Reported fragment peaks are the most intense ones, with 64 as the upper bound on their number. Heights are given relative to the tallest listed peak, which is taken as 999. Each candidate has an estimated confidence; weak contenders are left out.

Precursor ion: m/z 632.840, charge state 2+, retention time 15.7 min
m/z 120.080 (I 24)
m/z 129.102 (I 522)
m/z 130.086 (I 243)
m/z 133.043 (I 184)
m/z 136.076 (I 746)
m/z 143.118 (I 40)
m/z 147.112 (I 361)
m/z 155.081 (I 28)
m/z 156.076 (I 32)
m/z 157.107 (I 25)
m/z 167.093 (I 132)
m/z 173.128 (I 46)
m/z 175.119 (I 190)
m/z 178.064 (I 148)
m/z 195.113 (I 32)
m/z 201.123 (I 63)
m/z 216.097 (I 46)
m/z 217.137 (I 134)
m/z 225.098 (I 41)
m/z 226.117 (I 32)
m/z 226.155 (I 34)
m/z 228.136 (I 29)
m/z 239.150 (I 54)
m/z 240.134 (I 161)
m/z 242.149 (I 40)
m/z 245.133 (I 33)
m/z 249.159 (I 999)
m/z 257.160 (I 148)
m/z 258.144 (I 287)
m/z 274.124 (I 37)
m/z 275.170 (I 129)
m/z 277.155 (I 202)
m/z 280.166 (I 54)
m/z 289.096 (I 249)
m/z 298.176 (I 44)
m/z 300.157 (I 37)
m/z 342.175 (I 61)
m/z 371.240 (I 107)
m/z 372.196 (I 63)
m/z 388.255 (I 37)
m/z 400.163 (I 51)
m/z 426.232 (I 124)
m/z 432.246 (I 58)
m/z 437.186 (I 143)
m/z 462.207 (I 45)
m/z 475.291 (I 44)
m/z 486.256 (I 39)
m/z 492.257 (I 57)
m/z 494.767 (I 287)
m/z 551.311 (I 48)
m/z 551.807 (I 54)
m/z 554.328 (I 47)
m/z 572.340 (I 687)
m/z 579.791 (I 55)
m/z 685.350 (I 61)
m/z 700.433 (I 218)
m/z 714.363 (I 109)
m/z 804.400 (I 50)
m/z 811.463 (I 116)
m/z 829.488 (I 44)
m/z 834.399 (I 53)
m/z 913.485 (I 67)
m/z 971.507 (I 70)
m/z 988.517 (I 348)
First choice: YIC(cam)QKPSIQK
Reliability: 0.99
Competing matches: -
Molecular formula: C56H93N15O16S
Monoisotopic mass: 1263.6645 Da
Matched intensity: 76%
Bonds covered: 9 of 9
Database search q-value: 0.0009
Protein: E3 ubiquitin-protein ligase HUWE1 (HUWE1, Q7Z6Z7)
Protein positions: 697-706
Stretches of unproven order: none
Annotated peaks:
- y1-H2O, 129.102
- y1-NH3, 130.086
- C(cam) immonium, 133.043
- Y immonium, 136.076
- y1, 147.112
- int(SI-CO), 173.128
- int(SI), 201.123
- int(KP), 226.155
- int(IQ), 242.149
- a2, 249.159
- y2-H2O, 257.160
- y2-NH3, 258.144
- int(IC(cam)), 274.124
- y2, 275.170
- b2, 277.155
- int(PSI-H2O), 280.166
- int(C(cam)Q), 289.096
- int(PSI), 298.176
- y3, 388.255
- int(PSIQ), 426.232
- b3, 437.186
- y4, 475.291
- y8-NH3^2+, 486.256
- y8^2+, 494.767
- y9^2+, 551.311
- y9^2+ isotope, 551.807
- y5-H2O, 554.328
- y5, 572.340
- y6, 700.433
- y7-NH3, 811.463
- y8-NH3, 971.507
- y8, 988.517

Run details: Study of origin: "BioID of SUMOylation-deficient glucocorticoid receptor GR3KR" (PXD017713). In terms of species, the sample is from Homo sapiens. Proteins were subjected to digestion with trypsin. Acquisition details: instrument LTQ Orbitrap Elite, fragmentation HCD.